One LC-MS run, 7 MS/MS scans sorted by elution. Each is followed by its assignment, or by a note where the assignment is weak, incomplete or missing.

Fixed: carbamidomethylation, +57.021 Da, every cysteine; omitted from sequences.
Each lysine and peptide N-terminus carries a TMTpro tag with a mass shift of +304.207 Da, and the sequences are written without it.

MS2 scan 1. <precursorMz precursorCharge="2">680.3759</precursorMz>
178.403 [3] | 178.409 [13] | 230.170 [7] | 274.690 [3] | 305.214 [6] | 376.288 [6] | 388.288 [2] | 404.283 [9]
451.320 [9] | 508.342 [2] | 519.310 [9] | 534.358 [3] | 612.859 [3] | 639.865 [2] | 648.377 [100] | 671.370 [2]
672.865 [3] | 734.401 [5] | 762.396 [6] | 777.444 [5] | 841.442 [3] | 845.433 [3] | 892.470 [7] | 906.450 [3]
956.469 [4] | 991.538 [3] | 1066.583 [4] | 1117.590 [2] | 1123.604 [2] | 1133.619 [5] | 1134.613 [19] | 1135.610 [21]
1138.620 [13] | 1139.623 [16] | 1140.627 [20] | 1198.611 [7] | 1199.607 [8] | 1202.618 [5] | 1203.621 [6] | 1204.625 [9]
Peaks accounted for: 305.214 (cleaved tag); 451.320 (y1); 508.342 (y2); 648.377 (precursor-CH4SO 2+); 671.370 (precursor-H2O 2+); 845.433 (b6-CH4SO)
Match: M(ox)GEVDGK
Match probability: 0.60

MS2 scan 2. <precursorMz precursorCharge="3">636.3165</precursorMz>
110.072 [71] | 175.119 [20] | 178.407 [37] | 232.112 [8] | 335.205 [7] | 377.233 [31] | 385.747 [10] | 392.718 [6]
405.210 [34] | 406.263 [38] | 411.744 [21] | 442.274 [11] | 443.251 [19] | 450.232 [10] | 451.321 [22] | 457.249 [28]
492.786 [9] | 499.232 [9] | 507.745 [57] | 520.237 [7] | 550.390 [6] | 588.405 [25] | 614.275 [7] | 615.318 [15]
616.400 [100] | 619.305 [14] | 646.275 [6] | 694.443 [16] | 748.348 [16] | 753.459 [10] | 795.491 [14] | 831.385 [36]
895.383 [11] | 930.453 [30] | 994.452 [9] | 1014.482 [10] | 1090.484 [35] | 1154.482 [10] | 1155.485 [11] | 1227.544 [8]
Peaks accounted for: 110.072 (Imm-H); 175.119 (y1); 377.233 (b4 2+); 405.210 (y3); 406.263 (b1); 457.249 (b5 2+); 520.237 (y4); 588.405 (a3); 614.275 (y10-CH4SO 2+); 616.400 (b3); 619.305 (y5); 646.275 (y10 2+); 748.348 (y6); 753.459 (b4); 831.385 (y7-CH4SO); 895.383 (y7); 930.453 (y8-CH4SO); 994.452 (y8); 1090.484 (y9-CH4SO); 1154.482 (y9); 1155.485 (y9 M+1); 1227.544 (y10-CH4SO)
Match: TPLHCVM(ox)EVDTER
Match probability: 0.99
Monoisotopic mass: 1905.9249 Da; Protein match: ATP-binding cassette sub-family F member 2 (ABCF2, Q9UG63); Residues: 157-169

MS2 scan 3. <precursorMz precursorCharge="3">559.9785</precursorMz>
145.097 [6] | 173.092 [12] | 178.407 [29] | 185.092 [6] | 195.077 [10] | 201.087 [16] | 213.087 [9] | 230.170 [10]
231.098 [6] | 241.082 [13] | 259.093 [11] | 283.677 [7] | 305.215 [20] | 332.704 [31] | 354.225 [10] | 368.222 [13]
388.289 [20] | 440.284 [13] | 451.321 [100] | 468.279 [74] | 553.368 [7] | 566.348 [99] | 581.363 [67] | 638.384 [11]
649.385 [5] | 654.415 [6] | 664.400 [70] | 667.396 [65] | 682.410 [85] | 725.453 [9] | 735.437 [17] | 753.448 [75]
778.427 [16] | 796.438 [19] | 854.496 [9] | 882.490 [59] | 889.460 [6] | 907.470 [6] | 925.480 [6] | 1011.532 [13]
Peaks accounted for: 145.097 (int(TA-CO)); 173.092 (int(TA)); 201.087 (int(AE)); 213.087 (int(ET-H2O)); 231.098 (int(ET)); 241.082 (int(EE-H2O)); 259.093 (int(EE)); 283.677 (y2 2+); 305.215 (cleaved tag); 440.284 (a1); 451.321 (y1); 468.279 (b1); 553.368 (a2); 566.348 (y2); 581.363 (b2); 649.385 (y3-H2O); 654.415 (a3); 664.400 (b3-H2O); 667.396 (y3); 682.410 (b3); 725.453 (a4); 735.437 (b4-H2O); 753.448 (b4); 778.427 (y4-H2O); 796.438 (y4); 854.496 (a5); 882.490 (b5); 907.470 (y5-H2O); 925.480 (y5); 1011.532 (b6)
Match: YLTAEETDK
Match probability: 0.99
Monoisotopic mass: 1676.9118 Da; Protein match: Nuclear receptor coactivator 5 (NCOA5, Q9HCD5); Residues: 354-362

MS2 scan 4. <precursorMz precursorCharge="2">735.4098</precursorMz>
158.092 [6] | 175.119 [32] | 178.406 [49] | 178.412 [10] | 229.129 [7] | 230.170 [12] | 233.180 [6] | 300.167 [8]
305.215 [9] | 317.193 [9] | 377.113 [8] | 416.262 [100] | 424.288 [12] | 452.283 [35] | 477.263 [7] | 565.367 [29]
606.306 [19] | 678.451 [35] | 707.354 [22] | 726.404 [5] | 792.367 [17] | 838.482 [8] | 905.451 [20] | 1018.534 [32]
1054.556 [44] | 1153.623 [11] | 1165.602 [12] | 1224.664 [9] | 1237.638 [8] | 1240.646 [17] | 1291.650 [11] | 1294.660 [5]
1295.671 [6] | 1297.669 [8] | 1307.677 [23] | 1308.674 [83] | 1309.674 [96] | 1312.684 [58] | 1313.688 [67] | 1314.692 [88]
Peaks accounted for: 158.092 (y1-NH3); 175.119 (y1); 229.129 (y2-NH3); 300.167 (y3-NH3); 305.215 (cleaved tag); 317.193 (y3); 377.113 (int(CTD)); 416.262 (y4); 424.288 (a1); 452.283 (b1); 565.367 (b2); 678.451 (b3); 726.404 (precursor-H2O 2+); 792.367 (y7); 838.482 (b4); 905.451 (y8); 1018.534 (y9); 1054.556 (b6); 1153.623 (b7); 1224.664 (b8)
Match: FLICTDVAAR
Match probability: 0.99
Monoisotopic mass: 1468.8033 Da; Protein match: ATP-dependent RNA helicase DDX1 (DDX1, Q92499); Residues: 568-577

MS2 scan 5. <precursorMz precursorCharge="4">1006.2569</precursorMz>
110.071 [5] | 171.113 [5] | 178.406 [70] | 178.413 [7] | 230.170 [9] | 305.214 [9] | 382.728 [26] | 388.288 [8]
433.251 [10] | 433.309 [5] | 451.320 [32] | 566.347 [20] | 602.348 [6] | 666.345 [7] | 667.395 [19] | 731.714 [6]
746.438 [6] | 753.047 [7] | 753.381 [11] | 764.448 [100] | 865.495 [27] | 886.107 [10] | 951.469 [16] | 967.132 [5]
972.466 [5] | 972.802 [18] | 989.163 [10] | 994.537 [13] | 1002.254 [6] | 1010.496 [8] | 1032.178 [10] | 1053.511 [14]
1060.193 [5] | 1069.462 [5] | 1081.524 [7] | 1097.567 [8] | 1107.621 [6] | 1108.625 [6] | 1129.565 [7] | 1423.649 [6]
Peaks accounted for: 110.071 (Imm-H); 305.214 (cleaved tag); 382.728 (y4 2+); 433.251 (y5 2+); 433.309 (y1-H2O); 451.320 (y1); 566.347 (y2); 602.348 (b3-CH4SO); 666.345 (b3); 667.395 (y3); 746.438 (y4-H2O); 753.047 (b14 3+); 753.381 (b14 3+ M+1); 764.448 (y4); 865.495 (y5); 972.466 (b20 3+); 994.537 (y6); 1069.462 (b6); 1107.621 (y7); 1108.625 (y7 M+1); 1423.649 (b10-CH4SO)
Match: M(ox)VDENCVGFDHTVKPVSDMELETPTDK
Match probability: 0.90
Monoisotopic mass: 4020.9940 Da; Protein match: Multifunctional protein CAD (CAD, P27708); Residues: 782-808

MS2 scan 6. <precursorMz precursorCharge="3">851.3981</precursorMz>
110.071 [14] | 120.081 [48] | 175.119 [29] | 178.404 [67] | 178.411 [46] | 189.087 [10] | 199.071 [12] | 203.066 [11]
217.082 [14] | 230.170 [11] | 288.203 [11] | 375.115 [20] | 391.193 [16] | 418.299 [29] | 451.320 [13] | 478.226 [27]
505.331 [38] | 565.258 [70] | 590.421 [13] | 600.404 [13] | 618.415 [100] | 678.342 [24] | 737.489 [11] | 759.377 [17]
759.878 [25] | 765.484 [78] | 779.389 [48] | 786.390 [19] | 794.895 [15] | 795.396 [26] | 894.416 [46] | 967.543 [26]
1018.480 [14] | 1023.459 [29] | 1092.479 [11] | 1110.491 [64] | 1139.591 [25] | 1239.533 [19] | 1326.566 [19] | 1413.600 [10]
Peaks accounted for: 120.081 (Imm-F); 175.119 (y1); 189.087 (int(SE-CO)); 199.071 (int(SE-H2O)); 203.066 (int(SD)); 217.082 (int(SE)); 375.115 (int(SDGD)); 391.193 (y3); 418.299 (b1); 478.226 (y4); 505.331 (b2); 565.258 (y5); 590.421 (a3); 600.404 (b3-H2O); 618.415 (b3); 678.342 (y6); 737.489 (a4); 765.484 (b4); 779.389 (y7); 894.416 (y8); 967.543 (b6); 1023.459 (y9); 1092.479 (y10-H2O); 1110.491 (y10); 1139.591 (b8); 1239.533 (y11); 1326.566 (y12); 1413.600 (y13)
Match: LSLFSDGDSSESEDTLSSSER
Match probability: 0.99
Monoisotopic mass: 2551.1734 Da; Protein match: Serine/threonine-protein kinase VRK3 (VRK3, Q8IV63); Residues: 74-94

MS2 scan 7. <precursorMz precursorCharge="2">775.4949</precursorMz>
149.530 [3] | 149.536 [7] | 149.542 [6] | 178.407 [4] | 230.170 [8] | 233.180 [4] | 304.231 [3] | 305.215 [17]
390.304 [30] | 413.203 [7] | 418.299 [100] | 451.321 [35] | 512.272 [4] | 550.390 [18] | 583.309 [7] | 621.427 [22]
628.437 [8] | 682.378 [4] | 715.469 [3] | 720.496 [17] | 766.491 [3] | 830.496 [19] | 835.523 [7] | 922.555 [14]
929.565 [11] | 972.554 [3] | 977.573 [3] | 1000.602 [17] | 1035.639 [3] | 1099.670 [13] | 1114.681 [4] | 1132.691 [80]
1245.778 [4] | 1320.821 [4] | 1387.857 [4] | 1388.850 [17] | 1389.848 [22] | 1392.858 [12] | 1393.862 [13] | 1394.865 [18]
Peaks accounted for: 305.215 (cleaved tag); 390.304 (a1); 413.203 (int(PLSD)); 418.299 (b1); 451.321 (y1); 512.272 (int(PLSDV)); 550.390 (y2); 583.309 (int(PLSDVA)); 621.427 (y3); 628.437 (b3); 715.469 (b4); 720.496 (y4); 766.491 (precursor-H2O 2+); 830.496 (b5); 835.523 (y5); 922.555 (y6); 929.565 (b6); 1000.602 (b7); 1035.639 (y7); 1099.670 (b8); 1114.681 (y8-H2O); 1132.691 (y8)
Match: LPLSDVAVK
Match probability: 0.99
Monoisotopic mass: 1548.9736 Da; Protein match: Nesprin-2 (SYNE2, Q8WXH0); Residues: 5558-5566

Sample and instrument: Taxonomy: Homo sapiens. Proteins were cut into peptides with trypsin. The fragmentation method was HCD, and the measurements were made on Orbitrap Fusion Lumos.